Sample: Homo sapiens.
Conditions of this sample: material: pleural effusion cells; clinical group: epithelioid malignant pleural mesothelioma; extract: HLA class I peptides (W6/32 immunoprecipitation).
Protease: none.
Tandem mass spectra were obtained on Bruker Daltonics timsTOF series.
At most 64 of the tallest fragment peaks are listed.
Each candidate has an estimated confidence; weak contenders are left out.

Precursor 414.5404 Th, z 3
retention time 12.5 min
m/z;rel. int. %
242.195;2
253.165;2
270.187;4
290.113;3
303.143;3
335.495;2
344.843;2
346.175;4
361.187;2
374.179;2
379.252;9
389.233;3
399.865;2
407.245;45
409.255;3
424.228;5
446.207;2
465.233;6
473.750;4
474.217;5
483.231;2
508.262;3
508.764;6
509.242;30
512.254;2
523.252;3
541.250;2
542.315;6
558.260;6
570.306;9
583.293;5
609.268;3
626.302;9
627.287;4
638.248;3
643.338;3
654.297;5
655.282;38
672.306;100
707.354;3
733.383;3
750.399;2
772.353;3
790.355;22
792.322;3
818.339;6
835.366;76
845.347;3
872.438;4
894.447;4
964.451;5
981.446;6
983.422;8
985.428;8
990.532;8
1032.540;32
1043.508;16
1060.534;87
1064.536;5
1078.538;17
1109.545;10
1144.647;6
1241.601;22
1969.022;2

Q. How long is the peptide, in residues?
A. 9 residues in total.

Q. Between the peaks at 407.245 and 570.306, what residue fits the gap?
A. They sit 163.061 apart, and that matches tyrosine (Y) (residue mass 163.063).

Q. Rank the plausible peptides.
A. RLHYYRGNY - almost certain

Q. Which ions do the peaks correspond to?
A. 672.306 -> y(5), 1060.534 -> b(8), 835.366 -> y(6), 407.245 -> b(3), 655.282 -> y(5)-NH3, 1032.540 -> a(8), 509.242 -> y(4), 1241.601 -> prec, 1043.508 -> b(8)-NH3, 570.306 -> b(4), 379.252 -> a(3), 818.339 -> y(6)-NH3, 465.233 -> b(7)-NH3(2+), 542.315 -> a(4), 872.438 -> b(6)-NH3, 473.750 -> b(7)(2+), 270.187 -> b(2), 389.233 -> b(3)-H2O, 733.383 -> b(5), 242.195 -> a(2), 483.231 -> int(YYR), 253.165 -> b(2)-NH3

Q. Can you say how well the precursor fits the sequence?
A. The calculated m/z comes out at 414.5440, for an error of -8.7 ppm.

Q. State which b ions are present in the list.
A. b2, b3, b4, b5, b7 and b8.